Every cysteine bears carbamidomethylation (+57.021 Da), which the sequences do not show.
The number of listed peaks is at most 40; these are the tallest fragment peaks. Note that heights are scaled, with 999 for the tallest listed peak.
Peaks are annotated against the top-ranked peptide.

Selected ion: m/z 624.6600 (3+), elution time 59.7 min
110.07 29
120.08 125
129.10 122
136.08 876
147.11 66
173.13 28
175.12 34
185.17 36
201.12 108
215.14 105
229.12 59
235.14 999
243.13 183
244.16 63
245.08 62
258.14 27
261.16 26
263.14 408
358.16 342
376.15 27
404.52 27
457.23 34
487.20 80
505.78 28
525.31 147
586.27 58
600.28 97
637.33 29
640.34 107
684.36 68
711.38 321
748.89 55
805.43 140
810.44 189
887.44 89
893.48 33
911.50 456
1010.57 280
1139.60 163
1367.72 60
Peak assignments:
  147.11 y1
  525.31 y4
  640.34 y5
  711.38 y6
  810.44 y7
  911.50 y8
  1010.57 y9
  505.78 y9(2+)
  1139.60 y10
  1367.72 y12
  684.36 y12(2+)
  748.89 y13(2+)
  805.43 y14(2+)
  263.14 b2
  129.10 y1-H2O
  258.14 y2-NH3
  893.48 y8-H2O
  235.14 a2
  173.13 int VT-CO
  201.12 int VT
  215.14 int LE-CO
  229.12 int DL
  243.13 int LE
  245.08 int ED
  358.16 int LED
  457.23 int VLED
  487.20 int EDLE
  110.07 imm. H
  136.08 imm. Y
Best hit: YVLEDLEVTVADHIQK
Estimated confidence: confident, 99%
Modified residues: none
Monoisotopic mass: 1870.9676 Da
Mass error: -5.1 ppm
Share of listed intensity explained: 90%
Backbone bonds with an ion: 11 of 15
Observed mass: 1870.958 Da

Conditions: The sample material stems from Homo sapiens. The technique used to fragment the peptides was HCD.